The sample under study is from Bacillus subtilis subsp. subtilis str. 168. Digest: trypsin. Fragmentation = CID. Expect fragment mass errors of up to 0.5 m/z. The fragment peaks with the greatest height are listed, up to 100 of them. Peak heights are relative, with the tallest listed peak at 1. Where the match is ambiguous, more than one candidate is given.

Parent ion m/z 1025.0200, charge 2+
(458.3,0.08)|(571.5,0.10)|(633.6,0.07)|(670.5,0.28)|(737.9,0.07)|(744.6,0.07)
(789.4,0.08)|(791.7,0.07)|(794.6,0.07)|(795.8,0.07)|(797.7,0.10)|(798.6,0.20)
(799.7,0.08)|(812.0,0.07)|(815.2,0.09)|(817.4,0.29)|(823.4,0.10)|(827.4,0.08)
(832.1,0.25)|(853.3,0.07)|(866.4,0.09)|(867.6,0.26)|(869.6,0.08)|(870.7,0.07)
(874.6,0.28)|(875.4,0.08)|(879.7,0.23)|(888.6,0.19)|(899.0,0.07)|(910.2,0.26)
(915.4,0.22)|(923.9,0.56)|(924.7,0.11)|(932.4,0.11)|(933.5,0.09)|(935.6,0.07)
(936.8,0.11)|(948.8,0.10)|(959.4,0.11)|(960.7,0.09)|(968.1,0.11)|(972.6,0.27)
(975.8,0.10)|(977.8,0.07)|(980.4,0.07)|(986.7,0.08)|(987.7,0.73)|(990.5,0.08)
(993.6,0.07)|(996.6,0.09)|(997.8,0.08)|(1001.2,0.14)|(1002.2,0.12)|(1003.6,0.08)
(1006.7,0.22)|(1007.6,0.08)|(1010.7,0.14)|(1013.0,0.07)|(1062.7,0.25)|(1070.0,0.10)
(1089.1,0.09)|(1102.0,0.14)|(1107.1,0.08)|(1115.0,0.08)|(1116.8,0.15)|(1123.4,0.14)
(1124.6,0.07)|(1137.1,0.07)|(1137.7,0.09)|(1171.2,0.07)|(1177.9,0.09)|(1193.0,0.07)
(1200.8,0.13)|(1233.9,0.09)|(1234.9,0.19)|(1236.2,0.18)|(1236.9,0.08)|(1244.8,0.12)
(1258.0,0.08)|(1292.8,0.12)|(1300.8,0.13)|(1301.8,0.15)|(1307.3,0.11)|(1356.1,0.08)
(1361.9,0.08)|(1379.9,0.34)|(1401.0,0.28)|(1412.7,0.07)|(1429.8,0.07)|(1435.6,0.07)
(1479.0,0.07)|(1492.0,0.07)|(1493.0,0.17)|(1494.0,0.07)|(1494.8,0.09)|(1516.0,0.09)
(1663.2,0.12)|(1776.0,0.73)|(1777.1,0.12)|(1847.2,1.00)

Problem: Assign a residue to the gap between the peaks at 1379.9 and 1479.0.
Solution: The spacing of 99.1 matches valine (V), whose residue mass is 99.1.

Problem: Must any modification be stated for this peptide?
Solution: No, none to report.

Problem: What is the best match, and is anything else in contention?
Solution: DARDIVFGIEQGVDFIAPS 99%

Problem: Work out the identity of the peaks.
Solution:
* 458.3 = b4
* 571.5 = b5
* 670.5 = b6
* 789.4 = a7
* 832.1 = b15++
* 874.6 = b8
* 875.4 = b8 iso1
* 888.6 = b16++
* 923.9 = b17++
* 932.4 = y17++
* 972.6 = b18++
* 987.7 = b9
* 1062.7 = y10
* 1116.8 = b10
* 1244.8 = b11
* 1301.8 = b12
* 1361.9 = y13-H2O
* 1379.9 = y13
* 1401.0 = b13
* 1479.0 = y14
* 1516.0 = b14
* 1776.0 = b16
* 1777.1 = b16 iso1
* 1847.2 = b17

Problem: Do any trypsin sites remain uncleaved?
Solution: 1: after R3.